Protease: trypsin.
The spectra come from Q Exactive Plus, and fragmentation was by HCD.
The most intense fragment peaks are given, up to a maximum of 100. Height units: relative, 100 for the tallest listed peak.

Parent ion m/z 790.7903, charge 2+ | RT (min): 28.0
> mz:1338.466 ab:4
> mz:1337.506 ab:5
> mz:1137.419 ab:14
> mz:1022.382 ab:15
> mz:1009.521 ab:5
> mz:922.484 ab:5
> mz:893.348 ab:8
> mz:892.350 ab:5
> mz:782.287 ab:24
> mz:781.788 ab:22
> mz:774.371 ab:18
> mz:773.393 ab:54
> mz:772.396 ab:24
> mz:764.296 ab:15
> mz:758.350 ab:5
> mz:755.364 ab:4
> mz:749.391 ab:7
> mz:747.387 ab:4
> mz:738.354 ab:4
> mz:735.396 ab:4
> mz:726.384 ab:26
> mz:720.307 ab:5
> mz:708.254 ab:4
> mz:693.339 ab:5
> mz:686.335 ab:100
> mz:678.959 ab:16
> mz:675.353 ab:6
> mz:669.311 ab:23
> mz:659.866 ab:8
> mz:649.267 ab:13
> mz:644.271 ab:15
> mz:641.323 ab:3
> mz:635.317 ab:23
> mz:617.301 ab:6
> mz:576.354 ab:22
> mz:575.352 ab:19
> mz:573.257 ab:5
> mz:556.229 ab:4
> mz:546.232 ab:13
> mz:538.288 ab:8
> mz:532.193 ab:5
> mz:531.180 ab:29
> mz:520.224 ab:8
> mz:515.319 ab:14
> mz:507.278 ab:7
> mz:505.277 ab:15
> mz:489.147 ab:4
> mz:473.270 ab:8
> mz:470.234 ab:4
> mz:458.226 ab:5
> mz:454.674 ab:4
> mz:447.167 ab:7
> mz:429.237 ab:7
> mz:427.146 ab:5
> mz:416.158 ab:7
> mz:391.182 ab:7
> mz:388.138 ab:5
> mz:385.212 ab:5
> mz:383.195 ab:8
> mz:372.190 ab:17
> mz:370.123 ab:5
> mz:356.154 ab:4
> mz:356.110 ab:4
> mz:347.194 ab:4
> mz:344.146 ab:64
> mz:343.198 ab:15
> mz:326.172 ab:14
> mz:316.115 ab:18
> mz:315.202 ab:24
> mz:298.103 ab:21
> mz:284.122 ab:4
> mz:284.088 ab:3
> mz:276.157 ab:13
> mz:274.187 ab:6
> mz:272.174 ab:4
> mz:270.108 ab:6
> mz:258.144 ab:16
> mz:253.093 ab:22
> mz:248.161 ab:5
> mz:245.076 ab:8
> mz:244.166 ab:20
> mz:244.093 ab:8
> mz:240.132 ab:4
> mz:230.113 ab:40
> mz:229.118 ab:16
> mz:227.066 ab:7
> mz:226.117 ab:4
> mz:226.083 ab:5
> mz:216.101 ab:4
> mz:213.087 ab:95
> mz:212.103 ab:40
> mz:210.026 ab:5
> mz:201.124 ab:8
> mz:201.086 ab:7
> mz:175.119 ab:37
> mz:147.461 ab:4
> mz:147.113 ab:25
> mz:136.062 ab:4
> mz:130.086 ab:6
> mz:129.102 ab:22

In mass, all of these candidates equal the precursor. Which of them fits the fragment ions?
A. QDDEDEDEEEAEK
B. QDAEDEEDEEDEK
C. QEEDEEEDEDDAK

Chosen: B (QDAEDEEDEEDEK).

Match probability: 0.99
Ions assigned: 129.102 = y1-H2O | 130.086 = y1-NH3 | 147.113 = y1 | 216.101 = a2 | 226.083 = b2-H2O | 227.066 = b2-NH3 | 244.093 = b2 | 258.144 = y2-H2O | 276.157 = y2 | 298.103 = b3-NH3 | 391.182 = y3 | 427.146 = b4-NH3 | 447.167 = y7(2+) | 520.224 = y4 | 649.267 = y5 | 764.296 = y6 | 781.788 = precursor-H2O(2+) | 782.287 = precursor-NH3(2+) | 893.348 = y7 | 1022.382 = y8 | 1137.419 = y9 | 1337.506 = y11